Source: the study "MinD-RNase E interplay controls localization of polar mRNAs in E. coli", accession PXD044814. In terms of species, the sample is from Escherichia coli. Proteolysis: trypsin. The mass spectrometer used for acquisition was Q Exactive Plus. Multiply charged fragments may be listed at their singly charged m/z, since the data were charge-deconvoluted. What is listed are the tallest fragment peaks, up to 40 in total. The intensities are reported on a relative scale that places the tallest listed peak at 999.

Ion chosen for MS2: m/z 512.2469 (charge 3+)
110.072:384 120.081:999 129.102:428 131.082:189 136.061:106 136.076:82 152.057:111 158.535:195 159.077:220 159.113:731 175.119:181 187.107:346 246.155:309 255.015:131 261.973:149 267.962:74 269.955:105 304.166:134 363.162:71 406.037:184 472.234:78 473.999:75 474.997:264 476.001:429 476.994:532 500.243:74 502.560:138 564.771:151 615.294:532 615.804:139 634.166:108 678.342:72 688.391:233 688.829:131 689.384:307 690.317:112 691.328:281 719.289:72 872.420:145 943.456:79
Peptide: TGFTNAAGHC(+57.02)LVMR (confidence 99%)
Modifications: carbamidomethylation on C10
Molecular formula: C64H103N21O19S2
Calculated monoisotopic mass: 1533.7181 Da
Error: +0.5 ppm
Matched intensity: 36%
Species: Escherichia coli
Annotation: Imm-F (120.08); b12^2 (615.29); Imm-H (110.07); b2 (159.08); a2 (131.08); y1 (175.12); y10^2 (564.77); y7 (872.42); y12^2 (688.83); y8 (943.46); y8^2 (472.23); y5 (678.34); int FTN (363.16)